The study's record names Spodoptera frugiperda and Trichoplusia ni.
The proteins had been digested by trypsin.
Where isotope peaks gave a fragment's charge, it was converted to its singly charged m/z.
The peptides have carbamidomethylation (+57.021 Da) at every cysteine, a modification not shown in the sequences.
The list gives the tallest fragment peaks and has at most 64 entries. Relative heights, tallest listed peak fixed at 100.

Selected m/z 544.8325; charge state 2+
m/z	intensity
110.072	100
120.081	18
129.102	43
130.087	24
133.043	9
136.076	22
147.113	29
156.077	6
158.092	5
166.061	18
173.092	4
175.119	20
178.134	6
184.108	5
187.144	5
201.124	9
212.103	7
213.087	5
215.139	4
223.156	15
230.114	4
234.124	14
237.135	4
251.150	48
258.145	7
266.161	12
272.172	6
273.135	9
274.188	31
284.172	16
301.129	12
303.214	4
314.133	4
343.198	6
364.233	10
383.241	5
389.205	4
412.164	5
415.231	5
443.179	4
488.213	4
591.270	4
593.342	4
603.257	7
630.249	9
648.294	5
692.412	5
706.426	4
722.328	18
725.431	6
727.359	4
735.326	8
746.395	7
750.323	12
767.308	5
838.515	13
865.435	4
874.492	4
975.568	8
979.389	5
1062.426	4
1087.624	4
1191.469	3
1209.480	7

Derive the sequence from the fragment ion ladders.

For the precursor at m/z 544.8325 in charge state 2+, the neutral mass is 1087.650 Da.

y series, read from the C-terminus, starting from water plus a proton (19.018):
y1 147.113: +128.095 = K
y2 284.172: +137.059 = H
y3 383.241: +99.069 = V
y 725.431: +342.190 = possibly R + W
y 838.515: +113.084 = L/I
y 975.568: +137.053 = H
From the last y ion up to MH+: 113.09 = L/I

b series, read from the N-terminus, starting from a proton (1.007):
b2 251.150: +250.143 = possibly H + L/I
b3 364.233: +113.083 = L/I
b5 593.342: +229.109 = possibly Q + T
b6 706.426: +113.084 = L/I
Remainder from the last b ion to MH+ minus water: 364.22 = residues left unassigned

That gives LHL(229.109 Da)LVHK; these steps do not settle the rest. L is written for L/I.

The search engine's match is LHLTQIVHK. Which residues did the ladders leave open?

229.109: TQ, 229.106 by calculation
Whole peptide: calculated 1087.650 Da, measured 1087.650.

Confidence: very high
Fragment assignments: immonium H 110.072 | y1-18 129.102 | y1-17 130.087 | y1 147.113 | a2 223.156 | b2 251.150 | y2-18 266.161 | y2 284.172 | int(LTQ) 343.198 | b3 364.233 | y3 383.241 | b5 593.342 | b6 706.426 | y6 725.431 | y7 838.515 | y8 975.568